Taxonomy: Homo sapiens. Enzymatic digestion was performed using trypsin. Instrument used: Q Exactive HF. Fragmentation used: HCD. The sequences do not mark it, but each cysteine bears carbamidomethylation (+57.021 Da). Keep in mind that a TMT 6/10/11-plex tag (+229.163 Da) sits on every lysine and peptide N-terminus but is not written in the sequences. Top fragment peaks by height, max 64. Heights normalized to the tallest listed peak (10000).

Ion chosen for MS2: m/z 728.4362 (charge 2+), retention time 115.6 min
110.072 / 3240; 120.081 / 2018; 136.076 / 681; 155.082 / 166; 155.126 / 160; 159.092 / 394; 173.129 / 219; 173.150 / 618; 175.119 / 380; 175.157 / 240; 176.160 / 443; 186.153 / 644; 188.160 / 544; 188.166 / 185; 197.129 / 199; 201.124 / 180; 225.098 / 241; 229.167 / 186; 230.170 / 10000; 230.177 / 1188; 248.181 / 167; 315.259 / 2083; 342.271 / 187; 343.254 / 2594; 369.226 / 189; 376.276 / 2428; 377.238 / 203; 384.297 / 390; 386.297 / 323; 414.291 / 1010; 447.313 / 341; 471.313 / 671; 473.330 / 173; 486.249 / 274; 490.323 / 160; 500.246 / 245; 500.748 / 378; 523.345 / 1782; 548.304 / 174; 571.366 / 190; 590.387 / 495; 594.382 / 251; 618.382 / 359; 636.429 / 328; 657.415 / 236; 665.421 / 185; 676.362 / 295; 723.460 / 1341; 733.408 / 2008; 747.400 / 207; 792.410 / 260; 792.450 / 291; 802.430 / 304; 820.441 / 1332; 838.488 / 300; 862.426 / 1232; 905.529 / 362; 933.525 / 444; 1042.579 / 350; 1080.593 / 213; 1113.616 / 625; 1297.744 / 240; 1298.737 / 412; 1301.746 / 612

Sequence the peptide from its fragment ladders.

The 2+ precursor ion, m/z 728.4362, has neutral mass 1454.858 Da.

The y-ion series, read from the C-terminus, with a start of 19.018 (water plus a proton):
y1 376.276: +357.258 = K(+229.16)
y2 523.345: +147.069 = F
y3 636.429: +113.084 = L/I
y4 723.460: +87.031 = S
y5 838.488: +115.028 = D
y7 1042.579: +204.091 = a gap, perhaps F + G
y8 1113.616: +71.037 = A
MH+ minus the last y ion: 342.25 = L/I with the terminal +229.16

Reading from the N-terminal end, the b series starts at a proton (1.007):
b1 343.254: +342.247 = L/I with the terminal +229.16
b2 414.291: +71.037 = A
b3 471.313: +57.022 = G
b4 618.382: +147.069 = F
b5 733.408: +115.026 = D
b6 820.441: +87.033 = S
b7 933.525: +113.084 = L/I
b8 1080.593: +147.068 = F
Between the last b ion and the whole peptide (MH+ - H2O): 357.26 = K(+229.16)

The peptide IAGFDSIFK is the match, with a theoretical mass of 1454.854 Da. Caveat: nothing in these steps tells L from I.

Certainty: 99%
Identified fragments: 120.081 imm(F), 173.129 internal SI-CO, 201.124 internal SI, 230.170 whole tag, 315.259 a1, 343.254 b1, 376.276 y1, 386.297 a2, 414.291 b2, 471.313 b3, 523.345 y2, 548.304 y8-H2O++, 590.387 a4, 618.382 b4, 636.429 y3, 723.460 y4, 733.408 b5, 792.450 a6, 802.430 b6-H2O, 820.441 b6, 838.488 y5, 905.529 a7, 933.525 b7, 1042.579 y7, 1080.593 b8, 1113.616 y8